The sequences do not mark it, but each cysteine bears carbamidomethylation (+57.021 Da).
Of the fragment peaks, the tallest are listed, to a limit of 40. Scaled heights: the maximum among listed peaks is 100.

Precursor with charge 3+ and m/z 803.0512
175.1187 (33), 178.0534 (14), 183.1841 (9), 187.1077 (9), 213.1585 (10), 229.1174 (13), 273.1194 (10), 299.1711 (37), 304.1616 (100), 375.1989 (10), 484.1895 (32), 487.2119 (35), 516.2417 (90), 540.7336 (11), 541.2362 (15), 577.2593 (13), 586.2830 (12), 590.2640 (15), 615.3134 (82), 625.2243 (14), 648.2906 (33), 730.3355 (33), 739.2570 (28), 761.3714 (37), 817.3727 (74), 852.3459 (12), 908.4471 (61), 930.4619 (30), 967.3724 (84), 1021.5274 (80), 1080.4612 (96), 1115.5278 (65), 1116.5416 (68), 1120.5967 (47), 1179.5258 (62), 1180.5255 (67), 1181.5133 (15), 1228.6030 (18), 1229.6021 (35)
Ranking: {"HGDDEANLDLVLGQLSDVPDER": "99%"}
Molecular formula: C100H159N29O40
Precursor error: +0.8 ppm
Share of listed intensity explained: 67%
Bond coverage: 14 of 21
Peaks accounted for:
175.12  y1
213.16  internal LV
229.12  internal LD
299.17  internal ANL
304.16  y2
484.19  b9^2
516.24  y4
540.73  b10^2
590.26  b11^2
615.31  y5
625.22  b6
730.34  y6
739.26  b7
817.37  y7
852.35  b8
930.46  y8
967.37  b9
1080.46  b10
1115.53  y10
1179.53  b11
1180.53  b11 M+1
1228.60  y11

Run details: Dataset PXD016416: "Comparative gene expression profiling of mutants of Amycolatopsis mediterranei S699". This sample is of Amycolatopsis mediterranei S699 origin. Conditions of this sample: material: cells. Protease for the digest: trypsin. Instrument for these spectra: Q Exactive.